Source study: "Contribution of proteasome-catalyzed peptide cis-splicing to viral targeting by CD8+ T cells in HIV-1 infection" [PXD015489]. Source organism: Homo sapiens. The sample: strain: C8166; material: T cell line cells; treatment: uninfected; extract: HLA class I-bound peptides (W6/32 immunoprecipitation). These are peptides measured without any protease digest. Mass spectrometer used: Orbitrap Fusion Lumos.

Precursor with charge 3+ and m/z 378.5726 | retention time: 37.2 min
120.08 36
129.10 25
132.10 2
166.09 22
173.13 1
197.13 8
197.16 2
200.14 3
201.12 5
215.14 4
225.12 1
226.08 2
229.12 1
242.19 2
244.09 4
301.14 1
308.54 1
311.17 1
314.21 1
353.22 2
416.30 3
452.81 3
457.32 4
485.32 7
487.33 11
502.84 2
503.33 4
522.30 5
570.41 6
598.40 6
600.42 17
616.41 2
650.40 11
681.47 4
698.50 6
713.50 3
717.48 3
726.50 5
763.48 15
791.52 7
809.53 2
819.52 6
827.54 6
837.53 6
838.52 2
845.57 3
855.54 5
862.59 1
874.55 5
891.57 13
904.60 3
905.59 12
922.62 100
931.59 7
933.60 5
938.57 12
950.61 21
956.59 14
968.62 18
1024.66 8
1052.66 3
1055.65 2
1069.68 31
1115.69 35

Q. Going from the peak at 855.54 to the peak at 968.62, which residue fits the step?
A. Taking the difference yields 113.08, in agreement with leucine or isoleucine (L/I), residue mass 113.08.

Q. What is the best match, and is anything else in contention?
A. ELKIKRSLF (0.99)

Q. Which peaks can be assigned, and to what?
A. imm. F 120.08, y1 166.09, a2 215.14, b2-H2O 225.12, b3-H2O 353.22, int IKRS 485.32, y8(2+) 502.84, y4 522.30, y5 650.40, y6 763.48, a7 827.54, b7-H2O 837.53, b7-NH3 838.52, b7 855.54, y7-NH3 874.55, y7 891.57, b8-H2O 950.61, b8 968.62